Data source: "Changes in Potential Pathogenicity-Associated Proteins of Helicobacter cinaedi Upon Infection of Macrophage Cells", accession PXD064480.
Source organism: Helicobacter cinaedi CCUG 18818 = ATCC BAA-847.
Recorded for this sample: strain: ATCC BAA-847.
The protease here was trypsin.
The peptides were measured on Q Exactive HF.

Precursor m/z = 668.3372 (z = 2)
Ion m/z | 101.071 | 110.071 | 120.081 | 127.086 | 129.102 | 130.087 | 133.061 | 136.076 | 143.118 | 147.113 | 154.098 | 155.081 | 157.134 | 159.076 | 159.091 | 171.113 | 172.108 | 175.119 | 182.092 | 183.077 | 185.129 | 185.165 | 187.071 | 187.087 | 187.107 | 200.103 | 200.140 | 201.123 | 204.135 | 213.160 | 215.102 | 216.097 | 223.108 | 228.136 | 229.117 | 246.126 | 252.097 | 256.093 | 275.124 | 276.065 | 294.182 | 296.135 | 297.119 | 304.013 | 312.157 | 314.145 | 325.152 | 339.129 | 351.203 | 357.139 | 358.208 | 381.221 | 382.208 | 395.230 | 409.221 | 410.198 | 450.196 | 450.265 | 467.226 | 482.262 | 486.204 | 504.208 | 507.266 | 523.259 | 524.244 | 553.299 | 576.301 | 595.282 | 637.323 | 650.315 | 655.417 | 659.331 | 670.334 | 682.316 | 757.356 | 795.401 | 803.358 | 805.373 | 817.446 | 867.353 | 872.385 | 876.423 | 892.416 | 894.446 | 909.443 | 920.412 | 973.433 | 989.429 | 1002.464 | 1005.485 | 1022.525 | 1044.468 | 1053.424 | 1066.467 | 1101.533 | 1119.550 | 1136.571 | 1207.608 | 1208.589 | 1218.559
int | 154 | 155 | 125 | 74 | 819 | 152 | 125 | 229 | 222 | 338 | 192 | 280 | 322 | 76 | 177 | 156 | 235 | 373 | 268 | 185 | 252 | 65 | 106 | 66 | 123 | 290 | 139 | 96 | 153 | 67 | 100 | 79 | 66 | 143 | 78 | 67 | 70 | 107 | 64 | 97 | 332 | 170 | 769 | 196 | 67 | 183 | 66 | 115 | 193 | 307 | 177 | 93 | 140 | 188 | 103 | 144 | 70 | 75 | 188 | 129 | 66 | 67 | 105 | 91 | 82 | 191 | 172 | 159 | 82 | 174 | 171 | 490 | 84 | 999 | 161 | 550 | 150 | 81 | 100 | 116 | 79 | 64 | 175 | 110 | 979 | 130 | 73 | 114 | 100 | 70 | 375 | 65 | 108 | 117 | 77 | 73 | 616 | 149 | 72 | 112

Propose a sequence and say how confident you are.
1) QANLNISQYER, probability 99%

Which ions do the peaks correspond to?
101.071 -> a1, 136.076 -> immonium Y, 172.108 -> a2, 175.119 -> y1, 182.092 -> b2-18, 183.077 -> b2-17, 200.103 -> b2, 200.140 -> internal-NL-28, 201.123 -> internal-IS, 216.097 -> internal-SQ, 228.136 -> internal-NL, 296.135 -> b3-18, 297.119 -> b3-17, 314.145 -> b3, 409.221 -> b4-18, 450.196 -> y3-17, 467.226 -> y3, 523.259 -> b5-18, 524.244 -> b5-17, 595.282 -> y4, 659.331 -> p-18^2+, 682.316 -> y5, 795.401 -> y6, 892.416 -> y7-17, 909.443 -> y7, 1022.525 -> y8, 1119.550 -> y9-17, 1136.571 -> y9, 1207.608 -> y10